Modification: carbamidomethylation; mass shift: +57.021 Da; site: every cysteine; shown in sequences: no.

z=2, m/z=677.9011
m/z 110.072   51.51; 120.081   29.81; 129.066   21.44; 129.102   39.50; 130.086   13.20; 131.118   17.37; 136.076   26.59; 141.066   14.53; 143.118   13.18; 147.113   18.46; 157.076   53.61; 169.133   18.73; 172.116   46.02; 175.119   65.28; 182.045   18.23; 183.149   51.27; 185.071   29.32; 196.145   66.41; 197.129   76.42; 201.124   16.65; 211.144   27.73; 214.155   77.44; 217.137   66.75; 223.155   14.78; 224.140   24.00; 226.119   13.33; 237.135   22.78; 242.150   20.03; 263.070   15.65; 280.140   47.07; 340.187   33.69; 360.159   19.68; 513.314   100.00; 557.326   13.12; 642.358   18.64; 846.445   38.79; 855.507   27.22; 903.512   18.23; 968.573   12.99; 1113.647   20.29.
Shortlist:
* QLPLEVDLTKAK: 90%
Formula: C61H107N15O19; Theoretical neutral mass: 1353.7868 Da; Precursor error: +0.6 ppm; Share of listed intensity explained: 20%; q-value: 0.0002; Species: Homo sapiens; Residues whose order the peaks leave open: Q1-L2, P3-L4, E5-A11
Peak annotations: 214.155 a2, 129.102 y1-H2O, 224.140 b2-H2O, 1113.647 y10, 242.150 b2, 147.113 y1, 903.512 y8, 201.124 y2-NH3, 130.086 y1-NH3, 557.326 y10++

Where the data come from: Derived from Homo sapiens. Conditions of this sample: strain: HEK293T; material: cells; treatment: RAD52-FLAG bait; extract: anti-FLAG immunoprecipitation. Enzyme used for proteolysis: trypsin. Measured on Q Exactive (HCD).